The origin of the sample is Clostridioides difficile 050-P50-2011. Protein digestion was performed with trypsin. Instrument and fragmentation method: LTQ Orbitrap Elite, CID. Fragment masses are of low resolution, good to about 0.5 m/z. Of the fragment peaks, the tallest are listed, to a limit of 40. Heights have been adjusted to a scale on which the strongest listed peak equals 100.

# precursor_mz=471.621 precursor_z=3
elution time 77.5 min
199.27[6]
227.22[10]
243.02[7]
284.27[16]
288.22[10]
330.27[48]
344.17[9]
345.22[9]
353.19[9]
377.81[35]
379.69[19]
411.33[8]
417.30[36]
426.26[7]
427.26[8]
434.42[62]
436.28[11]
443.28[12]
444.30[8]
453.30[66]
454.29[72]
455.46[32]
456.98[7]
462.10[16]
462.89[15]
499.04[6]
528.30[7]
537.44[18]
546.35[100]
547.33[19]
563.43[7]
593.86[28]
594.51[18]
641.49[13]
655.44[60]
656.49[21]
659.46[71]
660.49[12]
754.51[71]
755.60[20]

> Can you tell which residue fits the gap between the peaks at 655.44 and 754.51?
Observed 99.07, residue mass 99.07, matched to valine (V).

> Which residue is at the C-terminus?
Residue: arginine (R).

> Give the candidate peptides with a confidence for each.
1) LIIPAFVLEELR | 99%

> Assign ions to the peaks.
y2 +LR (288.22), y3 +E (417.30), y4 +E (546.35), y5 +L (659.46), y5^2+ (330.27), y6^2+ +V (379.69), y7^2+ +F (453.30), y9^2+ +PA (537.44), y10^2+ +I (593.86), b2 +LI (227.22), b6 (655.44), b7 +V (754.51), b7^2+ (377.81), b8^2+ +L (434.42), b9^2+ +E (499.04), b10^2+ +E (563.43), a2 (199.27), y11-H2O^2+ or y5-H2O (641.49), y4 13C (547.33), b6 13C (656.49), y5 13C (660.49), b7 13C (755.60)

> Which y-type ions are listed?
y2, y3, y4, y5, y6, y7, y9 and y10.

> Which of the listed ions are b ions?
b2, b6, b7, b8, b9 and b10.